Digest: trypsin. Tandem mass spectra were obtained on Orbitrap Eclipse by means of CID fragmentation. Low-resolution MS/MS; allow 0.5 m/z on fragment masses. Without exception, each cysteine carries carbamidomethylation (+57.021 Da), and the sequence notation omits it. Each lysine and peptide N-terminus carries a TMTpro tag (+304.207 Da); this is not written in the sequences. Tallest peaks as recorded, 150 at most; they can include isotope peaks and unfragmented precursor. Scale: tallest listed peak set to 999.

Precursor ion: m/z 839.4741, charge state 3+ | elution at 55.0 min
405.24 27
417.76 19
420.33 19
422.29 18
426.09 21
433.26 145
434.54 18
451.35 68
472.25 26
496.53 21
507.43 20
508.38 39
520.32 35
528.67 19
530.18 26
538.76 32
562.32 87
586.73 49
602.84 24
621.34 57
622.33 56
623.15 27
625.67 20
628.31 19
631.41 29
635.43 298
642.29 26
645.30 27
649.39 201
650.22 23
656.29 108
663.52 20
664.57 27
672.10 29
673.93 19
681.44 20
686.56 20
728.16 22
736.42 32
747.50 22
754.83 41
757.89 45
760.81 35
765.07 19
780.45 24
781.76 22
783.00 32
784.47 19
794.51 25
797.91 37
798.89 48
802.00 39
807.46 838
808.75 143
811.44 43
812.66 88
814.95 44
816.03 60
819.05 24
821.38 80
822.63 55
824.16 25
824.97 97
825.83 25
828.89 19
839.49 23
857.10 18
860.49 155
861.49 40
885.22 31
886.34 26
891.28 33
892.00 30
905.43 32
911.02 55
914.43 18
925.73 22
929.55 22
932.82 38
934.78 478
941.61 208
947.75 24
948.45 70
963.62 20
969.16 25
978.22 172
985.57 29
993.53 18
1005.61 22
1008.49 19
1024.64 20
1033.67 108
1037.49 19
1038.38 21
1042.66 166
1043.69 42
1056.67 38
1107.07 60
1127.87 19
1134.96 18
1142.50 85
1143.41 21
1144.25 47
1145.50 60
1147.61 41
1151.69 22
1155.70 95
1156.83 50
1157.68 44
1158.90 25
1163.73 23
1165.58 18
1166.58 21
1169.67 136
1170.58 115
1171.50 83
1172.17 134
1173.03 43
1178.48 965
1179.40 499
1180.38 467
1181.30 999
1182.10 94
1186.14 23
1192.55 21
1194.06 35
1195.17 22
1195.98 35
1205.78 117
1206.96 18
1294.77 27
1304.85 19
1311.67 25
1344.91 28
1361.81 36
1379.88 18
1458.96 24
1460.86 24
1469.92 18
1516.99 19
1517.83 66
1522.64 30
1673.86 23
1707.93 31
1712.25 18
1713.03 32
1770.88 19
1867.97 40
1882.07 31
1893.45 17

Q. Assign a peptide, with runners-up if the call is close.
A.
#1 QESPPAAAVRPFTPQPSK (0.99)

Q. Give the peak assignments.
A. b1 433.26, y1 451.35, y2-H2O 520.32, b2 562.32, a3 621.34, y3 635.43, b3 649.39, b3 isotope 650.22, b10^2 656.29, y9^2 681.44, y12^2 802.00, y5 860.49, y5 isotope 861.49, y15^2 934.78, b15^2 941.61, y16^2 978.22, b7 985.57, b17^2 or y17-H2O^2 1033.67, y17^2 1042.66, b8 1056.67, b9 1155.70, b9 isotope 1156.83, y8 1205.78, y8 isotope 1206.96, b10 1311.67, y9 1361.81, y10 1460.86, b15 1882.07

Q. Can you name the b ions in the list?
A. b1, b2, b3, b7, b8, b9, b10 and b15.

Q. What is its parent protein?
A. Apoptosis-stimulating of p53 protein 2 (TP53BP2, Q13625), residues 574 to 591.